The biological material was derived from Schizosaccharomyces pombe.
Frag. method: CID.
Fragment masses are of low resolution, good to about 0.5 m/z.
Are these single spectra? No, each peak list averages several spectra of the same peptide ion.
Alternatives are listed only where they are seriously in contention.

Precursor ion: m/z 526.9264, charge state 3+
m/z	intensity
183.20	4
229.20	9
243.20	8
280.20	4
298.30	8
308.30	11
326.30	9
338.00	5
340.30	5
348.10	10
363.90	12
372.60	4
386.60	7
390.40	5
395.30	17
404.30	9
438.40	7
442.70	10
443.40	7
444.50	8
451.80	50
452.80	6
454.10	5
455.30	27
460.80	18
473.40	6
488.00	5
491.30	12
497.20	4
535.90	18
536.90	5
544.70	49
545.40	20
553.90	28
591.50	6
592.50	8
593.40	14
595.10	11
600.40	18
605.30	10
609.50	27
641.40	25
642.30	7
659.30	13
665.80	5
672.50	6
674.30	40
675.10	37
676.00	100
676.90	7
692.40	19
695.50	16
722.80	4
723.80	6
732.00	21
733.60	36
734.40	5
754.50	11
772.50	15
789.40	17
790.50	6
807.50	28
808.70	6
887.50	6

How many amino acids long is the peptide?
A total of 14 residues.

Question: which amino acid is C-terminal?
K = lysine.

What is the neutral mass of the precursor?
It is 1577.757 Da, since (m/z − 1.00728) × 3 gives that value.

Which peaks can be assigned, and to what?
326.30: b3-H2O, 390.40: y4, 395.30: y8-H2O 2+, 404.30: y8 2+, 451.80: y9-H2O 2+, 455.30: b4-H2O, 460.80: y9 2+, 491.30: y5, 535.90: b9-H2O 2+, 544.70: b9 2+, 553.90: y10 2+, 605.30: y6, 609.50: y11-H2O 2+, 641.40: b5-H2O, 642.30: b5-H2O 13C, 659.30: b5, 692.40: y7, 754.50: b6-H2O, 772.50: b6, 789.40: y8-H2O, 790.50: y8-H2O 13C, 807.50: y8, 887.50: b7

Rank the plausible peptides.
#1 ETIEWLDSNTTAAK [almost certain]

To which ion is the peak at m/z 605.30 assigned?
The peak at m/z 605.30 is y6: the last 6 residues (NTTAAK), charge 1+.

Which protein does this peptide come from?
Probable heat shock protein ssa2 (ssa2, O59855), residues 574 to 587.

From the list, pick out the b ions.
b5, b6, b7 and b9.